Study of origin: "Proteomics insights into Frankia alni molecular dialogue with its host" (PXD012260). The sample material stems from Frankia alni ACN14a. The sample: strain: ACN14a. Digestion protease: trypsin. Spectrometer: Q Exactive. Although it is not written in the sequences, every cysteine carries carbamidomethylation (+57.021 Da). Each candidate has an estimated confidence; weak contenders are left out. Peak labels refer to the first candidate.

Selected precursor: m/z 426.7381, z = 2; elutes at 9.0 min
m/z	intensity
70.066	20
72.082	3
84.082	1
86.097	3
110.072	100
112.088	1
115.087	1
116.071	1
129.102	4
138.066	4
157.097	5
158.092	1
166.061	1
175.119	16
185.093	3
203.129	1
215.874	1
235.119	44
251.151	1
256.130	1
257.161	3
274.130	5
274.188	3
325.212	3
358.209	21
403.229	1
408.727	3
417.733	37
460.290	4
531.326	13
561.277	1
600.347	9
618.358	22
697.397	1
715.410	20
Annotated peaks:
* 175.119 = y1 +R
* 274.188 = y2 +V
* 460.290 = y4 +SV
* 531.326 = y5 +A
* 618.358 = y6 +S
* 715.410 = y7 +P
* 358.209 = y7²⁺
* 235.119 = b2 +HP
* 158.092 = y1-NH3
* 257.161 = y2-NH3
* 600.347 = y6-H2O
* 697.397 = y7-H2O
* 561.277 = b6-H2O
* 417.733 = parent-H2O²⁺
* 157.097 = int PS-CO
* 185.093 = int PS
* 256.130 = int PSA
* 70.066 = imm P
* 72.082 = imm V
* 110.072 = imm H
* 112.088 = imm R-NH3
Peptide matches:
* HPSASVVR | 99%
Mods: none | Molecular formula: C36H61N13O11 | Share of listed intensity explained: 91% | Bond coverage: 6 of 7 | Protein: DUF742 domain-containing protein (FRAAL0485, Q0RTE1) | Taxon: Frankia alni | Residues whose order the peaks leave open: S5-V6